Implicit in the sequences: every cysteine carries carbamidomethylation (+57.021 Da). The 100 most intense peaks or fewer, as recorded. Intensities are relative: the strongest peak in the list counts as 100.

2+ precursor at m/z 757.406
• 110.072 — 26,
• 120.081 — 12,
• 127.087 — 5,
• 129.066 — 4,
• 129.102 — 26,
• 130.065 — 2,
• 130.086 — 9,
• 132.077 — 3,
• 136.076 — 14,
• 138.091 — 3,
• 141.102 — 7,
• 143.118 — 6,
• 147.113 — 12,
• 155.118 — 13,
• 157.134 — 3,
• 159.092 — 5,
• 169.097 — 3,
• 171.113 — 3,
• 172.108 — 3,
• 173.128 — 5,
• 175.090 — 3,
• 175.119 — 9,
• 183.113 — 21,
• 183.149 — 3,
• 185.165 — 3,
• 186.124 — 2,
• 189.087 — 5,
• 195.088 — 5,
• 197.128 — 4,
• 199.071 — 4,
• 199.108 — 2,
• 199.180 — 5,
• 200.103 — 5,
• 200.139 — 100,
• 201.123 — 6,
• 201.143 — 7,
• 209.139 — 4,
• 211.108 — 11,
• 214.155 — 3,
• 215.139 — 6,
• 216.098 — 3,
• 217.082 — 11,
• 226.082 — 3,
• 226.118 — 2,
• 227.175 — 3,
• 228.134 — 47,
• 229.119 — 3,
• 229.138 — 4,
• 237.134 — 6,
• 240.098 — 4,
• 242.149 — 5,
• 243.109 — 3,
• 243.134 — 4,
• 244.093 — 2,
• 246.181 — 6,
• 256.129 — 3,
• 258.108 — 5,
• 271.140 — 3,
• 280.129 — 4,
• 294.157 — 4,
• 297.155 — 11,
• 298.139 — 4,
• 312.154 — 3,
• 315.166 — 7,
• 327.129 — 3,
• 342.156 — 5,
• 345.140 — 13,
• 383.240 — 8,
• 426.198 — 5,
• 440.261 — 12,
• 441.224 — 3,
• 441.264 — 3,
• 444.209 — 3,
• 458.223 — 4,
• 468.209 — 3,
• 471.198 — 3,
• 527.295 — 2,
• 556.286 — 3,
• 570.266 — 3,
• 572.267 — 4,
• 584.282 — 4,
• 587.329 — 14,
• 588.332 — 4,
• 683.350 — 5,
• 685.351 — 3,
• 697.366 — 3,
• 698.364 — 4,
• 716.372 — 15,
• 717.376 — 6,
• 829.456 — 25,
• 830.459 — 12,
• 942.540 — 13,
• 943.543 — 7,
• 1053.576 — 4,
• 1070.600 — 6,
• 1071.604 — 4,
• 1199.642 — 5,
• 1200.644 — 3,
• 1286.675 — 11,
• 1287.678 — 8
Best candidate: NLSEQIIEFGHVK
Match confidence: 99%
Mods: none
Formula: C68H108N18O21
Theoretical neutral mass: 1512.7936 Da
Intensity explained: 79%
Cleavages seen: 11 of 12
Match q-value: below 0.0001
Residues whose order the peaks leave open: N1-L2
Peak annotations: 147.11 y1, 246.18 y2, 383.24 y3, 440.26 y4, 587.33 y5, 716.37 y6, 829.46 y7, 942.54 y8, 1070.60 y9, 1199.64 y10, 1286.68 y11, 228.13 b2, 315.17 b3, 444.21 b4, 572.27 b5, 685.35 b6, 129.10 y1-H2O, 130.09 y1-NH3, 698.36 y6-H2O, 1053.58 y9-NH3, 527.30 y9-NH3 2+, 211.11 b2-NH3, 297.16 b3-H2O, 298.14 b3-NH3, 426.20 b4-H2O, 200.14 a2, 173.13 int(LS-CO), 183.11 int(LS-H2O), 189.09 int(SE-CO), 195.09 int(GH), 199.07 int(SE-H2O), 199.18 int(II-CO), 201.12 int(LS), 209.14 int(HV-CO), 214.16 int(QI-CO), 215.14 int(IE-CO), 217.08 int(SE), 227.18 int(II), 237.13 int(HV), 240.10 int(EQ-H2O), 242.15 int(QI), 243.13 int(IE), 258.11 int(EQ), 294.16 int(GHV), 327.13 int(SEQ-H2O), 342.16 int(FGH), 345.14 int(SEQ), 441.22 int(FGHV), 458.22 int(LSEQ), 471.20 int(EFGH), 110.07 H immonium, 120.08 F immonium, 201.14 a2 iso1, 229.14 b2 iso1, 441.26 y4 iso1, 588.33 y5 iso1, 717.38 y6 iso1, 830.46 y7 iso1, 943.54 y8 iso1, 1071.60 y9 iso1, 1200.64 y10 iso1, 1287.68 y11 iso1

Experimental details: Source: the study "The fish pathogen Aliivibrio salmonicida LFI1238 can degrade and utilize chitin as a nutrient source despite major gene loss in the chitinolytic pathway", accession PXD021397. This one is from Aliivibrio salmonicida LFI1238. Cultures in minimal medium with 1% beta-chitin harvested at mid-exponential phase; supernatant, pellet and chitin-bound fractions; BugBuster lysis, TCA precipitation, short SDS-gel cleanup, in-gel trypsin digestion, C18 ZipTip; label-free LC-MS/MS on Q Exactive. Recorded for this sample: strain: LFI1238; medium: minimal medium with 1% beta-chitin as sole carbon source; time: mid-exponential phase. Peptides were produced with trypsin as the protease. Measured on Q Exactive (HCD).